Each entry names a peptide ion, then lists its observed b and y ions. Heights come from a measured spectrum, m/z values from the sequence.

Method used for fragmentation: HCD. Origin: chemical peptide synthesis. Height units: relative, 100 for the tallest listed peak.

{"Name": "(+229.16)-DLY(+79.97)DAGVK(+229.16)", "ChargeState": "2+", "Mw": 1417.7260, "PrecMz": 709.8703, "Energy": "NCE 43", "productMz": [345.197,376.276,458.281,475.344,532.366,603.403,701.311,718.430,816.338,887.375,944.396,1043.465,1074.543], "rel_int": [100,82,24,13,24,41,10,11,46,9,18,8,7], "assignment": ["b1","y1","b2","y2","y3","y4","b3","y5","b4","b5","b6","b7","y7"]}

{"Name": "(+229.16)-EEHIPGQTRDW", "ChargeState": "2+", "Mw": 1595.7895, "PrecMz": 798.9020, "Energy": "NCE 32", "productMz": [359.213,488.255,625.314,639.344,696.857,738.398,762.353,859.406,972.490,1020.531,1109.549,1238.591], "rel_int": [13,19,65,10,35,58,3,100,16,3,26,16], "assignment": ["b1","b2","b3","b9(2+)","b10(2+)","b4","y6","y7","y8","b7","y9","y10"]}

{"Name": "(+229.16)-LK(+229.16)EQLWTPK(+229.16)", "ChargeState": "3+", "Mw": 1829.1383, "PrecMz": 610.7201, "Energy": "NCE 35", "productMz": [237.168,287.692,343.254,350.760,376.276,415.281,473.328,479.310,535.852,574.376,628.892,679.416,744.453,760.456,873.540,957.613,1001.598,1070.697,1256.777,1357.824], "rel_int": [9,2,7,6,22,29,100,67,53,25,29,21,5,13,4,4,2,4,1,2], "assignment": ["y2(2+)","y3(2+)","b1","b2(2+)","y1","b3(2+)","y2","b4(2+)","b5(2+)","y3","b6(2+)","b7(2+)","y8(2+)","y4","y5","b4","y6","b5","b6","b7"]}

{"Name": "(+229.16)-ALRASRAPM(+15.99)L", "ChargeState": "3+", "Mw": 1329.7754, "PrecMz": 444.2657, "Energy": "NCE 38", "productMz": [132.102,279.137,285.700,301.207,321.218,364.734,376.190,414.291,442.785,478.304,526.830], "rel_int": [82,9,100,82,18,27,18,73,36,9,18], "assignment": ["y1","y2","b3(2+)","b1","b4(2+)","b5(2+)","y3","b2","b6(2+)","b7(2+)","b8(2+)"]}

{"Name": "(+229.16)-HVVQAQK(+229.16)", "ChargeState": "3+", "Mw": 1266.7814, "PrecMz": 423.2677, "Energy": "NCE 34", "productMz": [184.118,233.652,252.671,283.187,347.216,367.229,376.276,382.734,466.298,504.334,565.366,575.371,693.424,703.430,764.462], "rel_int": [5,12,3,12,34,82,67,7,100,46,58,60,8,16,4], "assignment": ["b1(2+)","b2(2+)","y2(2+)","b3(2+)","b4(2+)","b1","y1","b5(2+)","b2","y2","b3","y3","b4","y4","b5"]}

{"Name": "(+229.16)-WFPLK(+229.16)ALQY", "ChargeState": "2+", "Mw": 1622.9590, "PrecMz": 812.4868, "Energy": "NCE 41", "productMz": [182.081,310.140,416.250,563.318,565.860,601.379,657.921,660.371,721.950,773.455,851.519,964.603,1061.656,1130.713,1201.750,1208.724], "rel_int": [3,1,100,73,29,27,13,6,5,17,18,4,34,6,2,12], "assignment": ["y1","y2","b1","b2","b5(2+)","b6(2+)","b7(2+)","b3","b8(2+)","b4","y5","y6","y7","b5","b6","y8"]}

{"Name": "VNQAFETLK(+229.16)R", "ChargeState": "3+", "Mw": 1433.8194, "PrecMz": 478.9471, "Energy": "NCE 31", "productMz": [175.119,214.119,266.692,323.234,342.177,373.758,438.279,511.813,547.332,611.361,668.383,746.509,875.551,1022.620,1093.657], "rel_int": [21,16,2,2,5,16,23,79,93,100,79,1,2,2,1], "assignment": ["y1","b2","y2(2+)","y3(2+)","b3","y4(2+)","y5(2+)","y6(2+)","y7(2+)","y8(2+)","y9(2+)","y4","y5","y6","y7"]}

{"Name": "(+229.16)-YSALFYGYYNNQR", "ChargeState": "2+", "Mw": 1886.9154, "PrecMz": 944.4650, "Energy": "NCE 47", "productMz": [175.119,303.178,393.234,417.220,480.266,531.263,551.303,664.387,694.327,811.455,857.390,914.411,974.518,1031.540,1077.475,1224.543], "rel_int": [52,14,70,9,96,5,100,63,5,29,1,4,7,8,2,2], "assignment": ["y1","y2","b1","y3","b2","y4","b3","b4","y5","b5","y6","y7","b6","b7","y8","y9"]}

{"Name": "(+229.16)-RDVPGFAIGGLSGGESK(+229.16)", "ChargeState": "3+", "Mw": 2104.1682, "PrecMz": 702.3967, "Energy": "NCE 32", "productMz": [193.639,232.158,251.153,300.687,349.213,376.276,377.724,386.271,397.216,451.258,463.308,486.777,501.298,543.319,567.322,571.830,592.350,600.340,649.372,656.882,700.398,706.393,728.909,754.441,757.420,793.425,821.941,865.457,901.509,906.509,963.531,972.546,1020.552,1085.630,1133.636,1142.652,1199.673,1204.673,1312.757], "rel_int": [2,2,17,4,3,32,15,5,4,53,68,88,25,30,1,44,17,77,32,15,9,76,2,12,4,100,3,1,25,12,16,56,58,9,9,9,31,3,3], "assignment": ["b1(2+)","y2(2+)","b2(2+)","b3(2+)","b4(2+)","y1","b5(2+)","b1","y6(2+)","b6(2+)","y2","b7(2+)","b2","b8(2+)","y10(2+)","b9(2+)","y3","b10(2+)","y4","b11(2+)","b12(2+)","y5","b13(2+)","b5","b14(2+)","y6","b15(2+)","b16(2+)","b6","y7","y8","b7","y9","b8","y10","b9","b10","y11","b11"]}

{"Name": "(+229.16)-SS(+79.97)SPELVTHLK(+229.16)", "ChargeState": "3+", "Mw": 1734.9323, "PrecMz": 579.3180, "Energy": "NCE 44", "productMz": [313.713,317.202,364.237,376.276,470.313,484.201,489.360,571.233,583.361,626.419,727.466,797.328,826.535,910.412], "rel_int": [21,13,4,100,1,5,85,8,1,20,15,25,2,8], "assignment": ["y3(2+)","b1","y4(2+)","y1","y6(2+)","b2","y2","b3","y8(2+)","y3","y4","b5","y5","b6"]}

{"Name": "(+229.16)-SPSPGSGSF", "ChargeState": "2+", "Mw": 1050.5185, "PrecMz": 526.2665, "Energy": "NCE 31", "productMz": [166.086,253.118,317.202,501.287,551.246,655.361,742.393,799.415,886.447], "rel_int": [42,22,15,100,17,35,36,46,28], "assignment": ["y1","y2","b1","b3","y6","b5","b6","b7","b8"]}